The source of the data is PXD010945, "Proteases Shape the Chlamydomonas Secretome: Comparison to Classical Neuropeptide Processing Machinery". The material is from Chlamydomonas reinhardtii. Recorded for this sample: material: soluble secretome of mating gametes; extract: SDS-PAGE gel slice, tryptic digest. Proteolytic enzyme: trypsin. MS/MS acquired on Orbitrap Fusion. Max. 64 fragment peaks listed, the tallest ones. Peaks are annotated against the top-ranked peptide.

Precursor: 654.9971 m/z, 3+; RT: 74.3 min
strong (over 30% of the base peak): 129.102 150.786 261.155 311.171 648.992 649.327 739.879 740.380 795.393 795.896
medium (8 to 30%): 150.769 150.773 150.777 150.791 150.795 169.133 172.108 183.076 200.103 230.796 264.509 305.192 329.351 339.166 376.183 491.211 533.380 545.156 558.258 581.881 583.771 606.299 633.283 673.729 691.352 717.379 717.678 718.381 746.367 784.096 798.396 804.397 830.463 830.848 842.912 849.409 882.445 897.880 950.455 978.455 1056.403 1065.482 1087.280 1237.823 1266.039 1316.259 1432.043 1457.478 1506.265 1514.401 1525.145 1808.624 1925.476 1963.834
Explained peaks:
129.102: y1-H2O
172.108: a2
183.076: b2-NH3
200.103: b2
261.155: y2
339.166: b4-NH3
376.183: y3
491.211: y4
558.258: b11-H2O++
606.299: y10++
648.992: p-H2O+++
649.327: p-NH3+++
691.352: y12++
717.379: y6
739.879: y13++
740.380: y13++ M+1
795.393: y14-H2O++
795.896: y14-H2O++ M+1
804.397: y14++
830.463: y7
842.912: b16-H2O++
849.409: b9-H2O
882.445: y16++
978.455: b10-H2O
Top candidate: QAGVEPVADEHILLDDNK, 99%
Modified residues: none; Chemical formula: C84H135N23O31; Precursor mass error: +0.0 ppm; Explained intensity: 53%; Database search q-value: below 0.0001